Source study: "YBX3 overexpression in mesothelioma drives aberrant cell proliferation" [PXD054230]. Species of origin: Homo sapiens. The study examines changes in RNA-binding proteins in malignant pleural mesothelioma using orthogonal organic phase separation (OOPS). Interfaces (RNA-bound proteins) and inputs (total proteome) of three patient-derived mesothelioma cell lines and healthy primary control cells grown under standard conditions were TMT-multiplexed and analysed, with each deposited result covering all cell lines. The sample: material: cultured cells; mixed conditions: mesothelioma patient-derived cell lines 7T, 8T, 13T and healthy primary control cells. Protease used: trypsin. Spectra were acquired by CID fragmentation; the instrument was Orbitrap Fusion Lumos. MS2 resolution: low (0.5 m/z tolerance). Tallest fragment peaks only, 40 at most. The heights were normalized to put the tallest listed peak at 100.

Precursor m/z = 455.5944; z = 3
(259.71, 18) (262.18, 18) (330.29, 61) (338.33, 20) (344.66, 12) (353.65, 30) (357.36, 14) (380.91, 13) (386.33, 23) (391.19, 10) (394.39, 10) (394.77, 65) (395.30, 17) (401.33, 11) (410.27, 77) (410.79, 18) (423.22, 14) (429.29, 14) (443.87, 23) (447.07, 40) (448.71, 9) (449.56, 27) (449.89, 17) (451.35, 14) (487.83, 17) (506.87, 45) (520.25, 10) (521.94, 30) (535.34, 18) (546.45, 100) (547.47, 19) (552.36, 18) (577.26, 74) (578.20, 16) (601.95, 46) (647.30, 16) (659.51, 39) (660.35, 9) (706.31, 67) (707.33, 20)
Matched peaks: 262.18 -> y2+ | 394.77 -> b4++ | 410.27 -> y7++ | 449.89 -> prec-H2O+++ | 546.45 -> b2+ | 547.47 -> b2+ isotope | 552.36 -> b7++ | 577.26 -> y5+ | 578.20 -> y5+ isotope
Peptide: [TMTpro]-LQELESVSR
P(correct): 0.80
Alternatives: [TMTpro]-LQLEESVSR (confidence 0.10)
These differ by one swap of neighbours.